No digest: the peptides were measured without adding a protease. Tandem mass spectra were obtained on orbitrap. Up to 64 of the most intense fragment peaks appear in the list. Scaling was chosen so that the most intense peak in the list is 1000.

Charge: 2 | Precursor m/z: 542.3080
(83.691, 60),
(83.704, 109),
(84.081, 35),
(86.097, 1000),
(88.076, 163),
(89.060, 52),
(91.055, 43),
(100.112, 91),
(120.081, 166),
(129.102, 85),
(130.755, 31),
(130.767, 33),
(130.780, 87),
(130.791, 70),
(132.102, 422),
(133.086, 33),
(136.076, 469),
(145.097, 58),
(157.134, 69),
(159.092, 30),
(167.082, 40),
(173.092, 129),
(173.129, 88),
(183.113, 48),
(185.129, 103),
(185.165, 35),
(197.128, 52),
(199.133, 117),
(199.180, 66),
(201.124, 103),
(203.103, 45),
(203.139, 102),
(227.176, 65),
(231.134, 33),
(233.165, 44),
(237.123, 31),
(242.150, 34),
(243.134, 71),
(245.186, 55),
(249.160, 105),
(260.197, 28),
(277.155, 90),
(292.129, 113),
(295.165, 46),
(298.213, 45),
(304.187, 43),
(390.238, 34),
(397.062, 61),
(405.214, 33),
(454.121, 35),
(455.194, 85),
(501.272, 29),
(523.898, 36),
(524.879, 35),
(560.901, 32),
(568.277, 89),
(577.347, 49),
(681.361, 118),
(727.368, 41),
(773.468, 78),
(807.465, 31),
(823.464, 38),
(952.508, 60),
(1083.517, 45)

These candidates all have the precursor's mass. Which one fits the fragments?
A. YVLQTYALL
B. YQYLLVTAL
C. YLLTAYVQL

Option B: YQYLLVTAL. Ion types: b and y; matched: 3 for A, 8 for B and 5 for C.

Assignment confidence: confident
Identified fragments: 86.097 = imm(L/I) | 132.102 = y1 | 136.076 = imm(Y) | 145.097 = int TA-CO | 173.092 = int TA | 173.129 = int VT-CO | 183.113 = int VT-H2O | 185.129 = y2-H2O | 199.180 = int LL-CO | 201.124 = int VT | 203.139 = y2 | 227.176 = int LL | 249.160 = int YL-CO | 277.155 = int YL | 292.129 = b2 | 304.187 = y3 | 390.238 = int YLL | 405.214 = int QYL | 455.194 = b3 | 568.277 = b4 | 681.361 = b5 | 952.508 = b8